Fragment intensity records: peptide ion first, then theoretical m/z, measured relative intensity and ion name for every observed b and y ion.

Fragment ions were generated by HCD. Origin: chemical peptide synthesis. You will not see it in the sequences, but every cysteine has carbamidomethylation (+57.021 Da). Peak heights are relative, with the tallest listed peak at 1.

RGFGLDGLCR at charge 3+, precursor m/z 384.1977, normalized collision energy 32
-----
168.078 [0.006] [y2 2+]
175.119 [0.233] [y1]
214.130 [0.036] [b2]
224.620 [0.023] [y3 2+]
253.131 [0.014] [y4 2+]
335.150 [0.485] [y2]
361.198 [0.141] [b3]
418.220 [1.000] [b4]
448.234 [0.095] [y3]
505.255 [0.453] [y4]
531.304 [0.207] [b5]
620.282 [0.285] [y5]
646.331 [0.064] [b6]
703.352 [0.066] [b7]
-----

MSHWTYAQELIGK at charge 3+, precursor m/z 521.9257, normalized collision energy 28
-----
147.113 [0.353] [y1]
204.134 [0.682] [y2]
317.218 [0.393] [y3]
322.136 [0.061] [b5 2+]
344.205 [0.053] [y6 2+]
356.139 [0.096] [b3]
379.724 [0.057] [y7 2+]
403.668 [0.078] [b6 2+]
430.302 [0.456] [y4]
439.187 [0.078] [b7 2+]
559.345 [1.000] [y5]
567.737 [0.176] [b9 2+]
643.266 [0.405] [b5]
687.404 [0.886] [y6]
716.865 [0.192] [y12 2+]
758.441 [0.753] [y7]
806.329 [0.423] [b6]
877.366 [0.383] [b7]
921.504 [0.065] [y8]
1134.467 [0.082] [b9]
-----

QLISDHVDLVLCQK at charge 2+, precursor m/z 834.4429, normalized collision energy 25
-----
147.113 [0.267] [y1]
242.150 [0.539] [b2]
275.171 [0.266] [y2]
355.234 [0.385] [b3]
435.202 [1.000] [y3]
548.286 [0.806] [y4]
556.300 [0.325] [y9 2+]
557.293 [0.203] [b5]
647.354 [0.194] [y5]
657.330 [0.536] [y11 2+]
694.352 [0.229] [b6]
713.872 [0.872] [y12 2+]
760.439 [0.331] [y6]
770.414 [0.370] [y13 2+]
793.420 [0.271] [b7]
875.466 [0.813] [y7]
908.447 [0.180] [b8]
974.534 [0.500] [y8]
1021.531 [0.250] [b9]
1111.593 [0.510] [y9]
1120.600 [0.640] [b10]
1226.620 [0.344] [y10]
1233.684 [0.464] [b11]
1313.652 [0.754] [y11]
1393.714 [0.203] [b12]
1426.736 [0.410] [y12]
-----

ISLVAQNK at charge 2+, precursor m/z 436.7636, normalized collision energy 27
-----
147.113 [0.013] [y1]
201.123 [0.390] [b2]
261.156 [0.146] [y2]
280.164 [0.012] [y5 2+]
314.207 [0.073] [b3]
336.706 [0.057] [y6 2+]
380.222 [0.012] [y7 2+]
389.214 [0.081] [y3]
413.276 [0.017] [b4]
460.251 [0.626] [y4]
484.313 [0.003] [b5]
559.320 [0.600] [y5]
672.404 [0.722] [y6]
759.436 [1.000] [y7]
-----

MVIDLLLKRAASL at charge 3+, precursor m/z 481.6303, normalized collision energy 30
-----
132.102 [0.052] [y1]
219.134 [0.029] [y2]
231.116 [0.146] [b2]
436.290 [0.071] [y8 2+]
492.832 [0.224] [y9 2+]
517.309 [0.065] [y5]
541.841 [0.034] [b9 2+]
550.345 [0.275] [y10 2+]
606.887 [1.000] [y11 2+]
645.404 [0.166] [y6]
656.422 [0.496] [y12 2+]
758.488 [0.181] [y7]
871.572 [0.087] [y8]
984.656 [0.030] [y9]
1099.683 [0.074] [y10]
-----

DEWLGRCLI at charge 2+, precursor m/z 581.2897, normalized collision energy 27
-----
132.102 [0.115] [y1]
245.077 [0.291] [b2]
245.186 [0.043] [y2]
366.215 [0.013] [y6 2+]
379.185 [0.006] [b6 2+]
405.217 [0.024] [y3]
431.156 [0.479] [b3]
459.200 [0.051] [b7 2+]
459.255 [0.316] [y7 2+]
515.742 [0.038] [b8 2+]
523.776 [0.004] [y8 2+]
544.240 [0.082] [b4]
561.318 [0.046] [y4]
601.262 [0.004] [b5]
618.339 [1.000] [y5]
731.423 [0.589] [y6]
757.363 [0.056] [b6]
917.503 [0.190] [y7]
1030.477 [0.115] [b8]
-----